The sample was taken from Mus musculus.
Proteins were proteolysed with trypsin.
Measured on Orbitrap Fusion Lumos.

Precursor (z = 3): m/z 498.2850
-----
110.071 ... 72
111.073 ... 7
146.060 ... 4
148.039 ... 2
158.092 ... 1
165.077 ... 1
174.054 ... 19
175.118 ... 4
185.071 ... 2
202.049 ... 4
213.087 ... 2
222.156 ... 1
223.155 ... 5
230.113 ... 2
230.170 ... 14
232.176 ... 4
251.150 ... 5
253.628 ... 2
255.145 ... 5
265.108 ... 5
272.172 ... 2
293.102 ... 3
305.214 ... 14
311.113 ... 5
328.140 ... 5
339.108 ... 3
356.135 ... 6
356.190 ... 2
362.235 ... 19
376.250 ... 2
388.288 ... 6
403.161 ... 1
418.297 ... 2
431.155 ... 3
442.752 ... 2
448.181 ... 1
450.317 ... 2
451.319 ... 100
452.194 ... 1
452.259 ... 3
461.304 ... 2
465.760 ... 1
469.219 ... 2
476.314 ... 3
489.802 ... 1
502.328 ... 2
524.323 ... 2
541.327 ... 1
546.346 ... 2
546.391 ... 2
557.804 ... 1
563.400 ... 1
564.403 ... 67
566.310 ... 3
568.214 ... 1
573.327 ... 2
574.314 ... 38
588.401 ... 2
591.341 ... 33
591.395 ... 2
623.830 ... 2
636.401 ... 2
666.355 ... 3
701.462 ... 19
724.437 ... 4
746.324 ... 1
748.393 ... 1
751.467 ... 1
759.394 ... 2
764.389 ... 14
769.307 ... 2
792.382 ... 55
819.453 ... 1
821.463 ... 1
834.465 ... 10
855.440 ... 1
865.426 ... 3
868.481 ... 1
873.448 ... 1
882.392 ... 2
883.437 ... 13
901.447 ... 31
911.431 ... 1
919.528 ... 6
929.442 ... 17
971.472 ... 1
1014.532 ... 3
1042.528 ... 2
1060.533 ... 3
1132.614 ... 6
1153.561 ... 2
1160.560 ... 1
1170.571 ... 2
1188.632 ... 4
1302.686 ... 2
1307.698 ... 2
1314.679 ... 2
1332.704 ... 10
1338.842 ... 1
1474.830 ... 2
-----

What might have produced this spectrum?
[TMTpro]-GPDW[Dioxidation]HLK[TMTpro]
Confidence in the match: very likely, 90%
Could also be: n/a

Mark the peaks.
y1 = 451.319; imm(H) = 110.071; y2 = 564.403; b4 = 792.382; b3 = 574.314; a5 = 901.447; y3 = 701.462; b1 = 362.235; b5 = 929.442; a4 = 764.389; whole tag = 305.214; imm(H) iso1 = 111.073; internal W[Dioxidation]H = 356.135; y4 = 919.528; internal HL-CO = 223.155; internal HL = 251.150; internal W[Dioxidation]H-CO = 328.140; internal PDW[Dioxidation] = 431.155; a6 = 1014.532; y6^2+ = 566.310; internal W[Dioxidation]HL = 469.219; b6 = 1042.528; internal PD = 213.087; y2-H2O = 546.391; b5-H2O = 911.431; internal PDW[Dioxidation]H = 568.214

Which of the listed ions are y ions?
y1, y2, y3, y4 and y6.

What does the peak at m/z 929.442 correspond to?
m/z 929.442 is identified as b5, representing the first 5 residues (GPDWH), charge 1+.

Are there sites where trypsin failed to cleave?
None.

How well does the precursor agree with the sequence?
The theoretical value, m/z 498.2850, yields a relative error of 0.0 ppm.